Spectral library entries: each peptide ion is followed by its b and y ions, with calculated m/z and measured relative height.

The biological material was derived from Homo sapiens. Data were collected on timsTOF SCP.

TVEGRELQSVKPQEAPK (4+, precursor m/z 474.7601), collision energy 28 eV
  244.166 <58> <y2>
  399.229 <80> <y7++>
  444.245 <49> <y4>
  492.280 <100> <y9++>
  556.309 <81> <y10++>
  572.304 <62> <y5>
  612.851 <82> <y11++>
  662.865 <48> <b12++>
  669.357 <83> <y6>
  672.331 <22> <b6>
  726.894 <64> <b13++>
  783.934 <63> <y14++>
  785.415 <57> <b7>
  797.452 <54> <y7>
  848.455 <51> <y15++>
  983.552 <34> <y9>

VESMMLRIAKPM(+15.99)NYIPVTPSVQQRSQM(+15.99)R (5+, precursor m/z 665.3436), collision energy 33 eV
  316.150 <93> <b3>
  578.231 <38> <b5>
  616.812 <90> <y10++>
  667.336 <100> <y11++>
  702.364 <40> <b12++>
  765.396 <71> <y13++>
  847.416 <64> <b7>
  945.986 <69> <b16++>
  995.520 <97> <b17++>
  1046.044 <46> <b18++>
  1048.532 <10> <y8>

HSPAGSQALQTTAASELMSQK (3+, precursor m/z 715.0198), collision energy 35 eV
  362.203 <100> <y3>
  537.242 <84> <b6>
  606.328 <77> <y5>
  665.300 <68> <b7>
  736.337 <36> <b8>
  822.403 <72> <y7>
  849.421 <48> <b9>
  964.477 <91> <y9>
  1065.525 <81> <y10>
  1166.572 <63> <y11>

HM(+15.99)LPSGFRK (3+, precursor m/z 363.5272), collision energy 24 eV
  285.102 <47> <b2>
  303.214 <24> <y2>
  346.198 <59> <y6++>
  398.186 <79> <b3>
  450.282 <16> <y3>
  507.304 <82> <y4>
  594.336 <100> <y5>
  691.389 <30> <y6>

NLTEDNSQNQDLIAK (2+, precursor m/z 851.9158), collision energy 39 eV
  218.150 <83> <y2>
  228.134 <48> <b2>
  329.182 <100> <b3>
  331.234 <8> <y3>
  444.318 <49> <y4>
  458.225 <94> <b4>
  559.345 <79> <y5>
  573.251 <70> <b5>
  687.294 <89> <b6>
  687.404 <83> <y6>
  774.326 <48> <b7>
  801.446 <56> <y7>
  902.385 <62> <b8>
  929.505 <8> <y8>
  1016.537 <36> <y9>
  1130.580 <31> <y10>
  1245.607 <27> <y11>
  1374.650 <48> <y12>
  1475.697 <61> <y13>

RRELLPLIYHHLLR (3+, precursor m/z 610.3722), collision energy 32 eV
  338.206 <71> <y5++>
  383.240 <73> <b6++>
  419.738 <91> <y6++>
  439.782 <80> <b7++>
  496.324 <100> <b8++>
  538.346 <59> <y4>
  577.856 <74> <b9++>
  675.405 <43> <y5>
  714.915 <48> <b11++>
  838.468 <37> <y6>
  951.552 <39> <y7>

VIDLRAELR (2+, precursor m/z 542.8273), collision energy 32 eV
  288.203 <81> <y2>
  328.187 <100> <b3>
  417.246 <30> <y3>
  488.283 <21> <y4>
  597.372 <34> <b5>
  757.468 <15> <y6>
  797.452 <54> <b7>
  872.495 <89> <y7>
  910.536 <65> <b8>
  985.579 <46> <y8>

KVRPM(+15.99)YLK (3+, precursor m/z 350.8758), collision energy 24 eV
  228.171 <77> <b2>
  260.197 <97> <y2>
  314.684 <66> <b5++>
  412.228 <100> <y6++>
  423.260 <20> <y3>
  628.360 <54> <b5>
  667.348 <88> <y5>